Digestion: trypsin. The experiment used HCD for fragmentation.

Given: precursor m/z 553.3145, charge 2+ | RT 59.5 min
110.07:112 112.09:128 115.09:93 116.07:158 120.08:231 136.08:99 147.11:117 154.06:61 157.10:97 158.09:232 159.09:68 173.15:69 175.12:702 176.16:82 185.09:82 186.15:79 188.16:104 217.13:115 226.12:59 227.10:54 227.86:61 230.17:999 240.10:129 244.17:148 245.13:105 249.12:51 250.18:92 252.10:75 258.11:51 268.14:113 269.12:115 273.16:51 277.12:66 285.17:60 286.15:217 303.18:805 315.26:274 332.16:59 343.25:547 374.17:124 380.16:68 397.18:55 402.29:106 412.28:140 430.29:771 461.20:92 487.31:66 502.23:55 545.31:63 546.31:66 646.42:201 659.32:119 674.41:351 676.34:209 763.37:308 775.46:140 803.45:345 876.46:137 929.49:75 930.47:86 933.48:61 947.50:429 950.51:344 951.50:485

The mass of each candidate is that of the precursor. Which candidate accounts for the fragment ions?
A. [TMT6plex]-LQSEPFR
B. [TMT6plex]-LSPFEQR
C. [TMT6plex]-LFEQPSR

Answer: B
For the b and y ions, the match counts are 3 for A, 8 for B and 3 for C.

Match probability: 95%
Interpreted peaks: 112.09 Imm-R-NH3 | 120.08 Imm-F | 157.10 int. SP-CO | 158.09 y1-NH3+ | 175.12 y1+ | 185.09 int. SP | 217.13 int. PF-CO | 230.17 whole tag | 240.10 int. EQ-H2O | 245.13 int. PF | 249.12 int. FE-CO | 258.11 int. EQ | 277.12 int. FE | 285.17 y2-H2O+ | 286.15 y2-NH3+ | 303.18 y2+ | 315.26 a1+ | 332.16 int. SPF | 343.25 b1+ | 374.17 int. PFE | 402.29 a2+ | 412.28 b2-H2O+ | 430.29 b2+ | 461.20 int. SPFE | 502.23 int. PFEQ | 646.42 a4+ | 659.32 y5-NH3+ | 674.41 b4+ | 676.34 y5+ | 763.37 y6+ | 775.46 a5+ | 803.45 b5+